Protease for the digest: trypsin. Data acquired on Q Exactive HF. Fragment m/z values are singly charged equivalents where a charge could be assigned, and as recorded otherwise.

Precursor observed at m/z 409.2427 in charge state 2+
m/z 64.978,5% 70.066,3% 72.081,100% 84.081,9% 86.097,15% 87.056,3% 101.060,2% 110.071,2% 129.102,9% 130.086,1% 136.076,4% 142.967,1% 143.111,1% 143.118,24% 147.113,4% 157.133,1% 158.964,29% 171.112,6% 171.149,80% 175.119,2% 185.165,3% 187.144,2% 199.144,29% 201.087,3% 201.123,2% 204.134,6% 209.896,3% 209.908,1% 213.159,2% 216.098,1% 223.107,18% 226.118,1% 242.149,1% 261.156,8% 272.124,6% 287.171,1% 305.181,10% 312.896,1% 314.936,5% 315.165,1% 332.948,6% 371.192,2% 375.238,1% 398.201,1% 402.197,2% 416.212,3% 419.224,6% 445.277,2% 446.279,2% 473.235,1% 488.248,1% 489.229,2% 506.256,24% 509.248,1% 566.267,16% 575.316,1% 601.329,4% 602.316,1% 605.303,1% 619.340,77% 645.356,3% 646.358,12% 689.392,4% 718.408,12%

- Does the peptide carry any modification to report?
  Nope.

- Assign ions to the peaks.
  y1 +K = 147.11, y2 +G = 204.13, y3 +T = 305.18, y4 +N = 419.22, y5 +S = 506.26, y6 +L = 619.34, y7 +V = 718.41, b2 +VV = 199.14, y1-H2O = 129.10, y1-NH3 = 130.09, y3-H2O = 287.17, y4-NH3 = 402.20, y5-H2O = 488.25, y5-NH3 = 489.23, y6-H2O = 601.33, y6-NH3 = 602.32, a2 = 171.15, int VL-CO = 185.17, int LS = 201.12, int VL = 213.16, int NT = 216.10, int LSN = 315.17, int LSNT = 416.21, immonium V = 72.08, immonium K-NH3 = 84.08, immonium L/I = 86.10, immonium N = 87.06

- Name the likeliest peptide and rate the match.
  VVLSNTGK (prob. 0.99)

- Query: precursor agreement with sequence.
  The calculated m/z is 409.2425, so the error is +0.4 ppm.

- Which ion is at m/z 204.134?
  The peak at m/z 204.134 is the ion y2, which here means the last 2 residues (GK), charge 1+.